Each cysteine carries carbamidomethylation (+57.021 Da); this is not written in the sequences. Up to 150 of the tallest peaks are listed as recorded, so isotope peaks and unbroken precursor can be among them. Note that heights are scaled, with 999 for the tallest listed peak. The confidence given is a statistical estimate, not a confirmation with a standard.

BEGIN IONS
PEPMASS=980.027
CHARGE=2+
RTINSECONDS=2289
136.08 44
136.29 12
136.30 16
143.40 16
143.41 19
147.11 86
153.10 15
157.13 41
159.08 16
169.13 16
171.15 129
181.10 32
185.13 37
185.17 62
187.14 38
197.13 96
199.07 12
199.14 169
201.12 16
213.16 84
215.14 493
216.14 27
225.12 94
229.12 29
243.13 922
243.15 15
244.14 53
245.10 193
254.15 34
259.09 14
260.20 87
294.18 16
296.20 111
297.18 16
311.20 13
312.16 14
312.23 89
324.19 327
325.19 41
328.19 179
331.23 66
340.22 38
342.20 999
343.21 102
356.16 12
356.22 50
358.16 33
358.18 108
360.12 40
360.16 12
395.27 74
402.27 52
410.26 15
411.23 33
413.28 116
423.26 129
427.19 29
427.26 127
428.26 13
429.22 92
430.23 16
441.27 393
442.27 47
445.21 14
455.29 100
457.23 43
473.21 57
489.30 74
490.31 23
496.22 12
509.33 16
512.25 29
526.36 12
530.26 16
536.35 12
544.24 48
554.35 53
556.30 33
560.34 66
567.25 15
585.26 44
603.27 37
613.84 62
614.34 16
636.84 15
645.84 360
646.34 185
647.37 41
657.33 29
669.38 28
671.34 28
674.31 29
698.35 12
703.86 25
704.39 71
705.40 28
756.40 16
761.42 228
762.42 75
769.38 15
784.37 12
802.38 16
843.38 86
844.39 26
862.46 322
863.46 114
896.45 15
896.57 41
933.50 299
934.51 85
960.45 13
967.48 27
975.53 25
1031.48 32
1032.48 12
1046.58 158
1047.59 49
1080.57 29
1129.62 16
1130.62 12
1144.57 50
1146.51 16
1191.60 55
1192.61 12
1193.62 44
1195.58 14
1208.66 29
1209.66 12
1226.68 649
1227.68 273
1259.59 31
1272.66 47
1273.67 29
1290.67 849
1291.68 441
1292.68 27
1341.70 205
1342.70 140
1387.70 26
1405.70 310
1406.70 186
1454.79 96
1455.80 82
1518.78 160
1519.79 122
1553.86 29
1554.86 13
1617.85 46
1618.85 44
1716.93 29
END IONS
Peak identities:
m/z 342.20: b3
m/z 243.13: b2
m/z 1290.67: y14
m/z 1226.68: y14-CH4SO
m/z 215.14: a2
m/z 1291.68: y14 13C
m/z 441.27: b4
m/z 645.84: y14^2+
m/z 324.19: b3-H2O
m/z 862.46: y10
m/z 1405.70: y15
m/z 933.50: y11
m/z 1227.68: y14-CH4SO 13C
m/z 761.42: y9
m/z 1341.70: y15-CH4SO
m/z 245.10: internal-PM[Oxidation]
m/z 1406.70: y15 13C
m/z 646.34: y14^2+ 13C
m/z 328.19: internal-VLD
m/z 199.14: internal-VV
m/z 1518.78: y16
m/z 1046.58: y12
m/z 1342.70: y15-CH4SO 13C
m/z 171.15: internal-VV-CO
m/z 423.26: b4-H2O
m/z 427.26: internal-VVLD
m/z 1519.79: y16 13C
m/z 413.28: a4
m/z 863.46: y10 13C
m/z 358.18: internal-PM[Oxidation]L
m/z 343.21: b3 13C
m/z 1454.79: y16-CH4SO
m/z 225.12: b2-H2O
m/z 429.22: internal-PM[Oxidation]LA
m/z 312.23: internal-IVV
m/z 260.20: y2
m/z 147.11: y1
m/z 934.51: y11 13C
m/z 213.16: internal-IV
m/z 1455.80: y16-CH4SO 13C
m/z 762.42: y9 13C
m/z 489.30: y5
m/z 704.39: y8
m/z 560.34: y6
m/z 331.23: y3
m/z 185.17: internal-IV-CO
m/z 613.84: y14-CH4SO^2+
m/z 473.21: internal-LDPM[Oxidation]
m/z 554.35: b5
m/z 244.14: b2 13C
m/z 402.27: y4
m/z 1047.59: y12 13C
m/z 442.27: b4 13C
m/z 1272.66: y14-H2O
m/z 1617.85: y17
m/z 1193.62: y13
m/z 1618.85: y17 13C
m/z 157.13: internal-LA-CO
m/z 647.37: y7
m/z 360.12: internal-DPM[Oxidation]
m/z 185.13: internal-LA
m/z 1273.67: y14-H2O 13C
m/z 1553.86: y17-CH4SO
m/z 1716.93: y18
m/z 229.12: internal-LD
m/z 669.38: b6
m/z 705.40: y8 13C
m/z 1292.68: y14 13C2
m/z 216.14: a2 13C
m/z 1387.70: y15-H2O
m/z 490.31: y5 13C
m/z 614.34: y14-CH4SO^2+ 13C
m/z 159.08: internal-TG
m/z 1129.62: y13-CH4SO
m/z 201.12: internal-LD-CO
m/z 530.26: internal-PM[Oxidation]LAT
m/z 636.84: y14-H2O^2+
m/z 1554.86: y17-CH4SO 13C
m/z 428.26: internal-VVLD 13C
m/z 536.35: b5-H2O
m/z 526.36: a5
m/z 1130.62: y13-CH4SO 13C
First choice: EIVVLDPM[Oxidation]LATGGSASAAIK
Assignment confidence: very strong
Modifications: oxidation on M8
Chemical formula: C85H147N21O29S
Intensity explained: 85%
Backbone bonds with an ion: 18 of 19
Protein's organism: Acetivibrio thermocellus
Order not fixed by the main ion series: E1-I2

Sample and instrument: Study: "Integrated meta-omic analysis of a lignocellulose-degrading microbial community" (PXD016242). Conditions of this sample: organism: SEM1b microbial consortium (Ruminiclostridium thermocellum, Coprothermobacter proteolyticus, Methanothermobacter thermautotrophicus and others); material: cells from culture; medium: spruce cellulose medium; time: 13 h. The digestion used trypsin. Mass spectrometer Q Exactive, fragmentation HCD.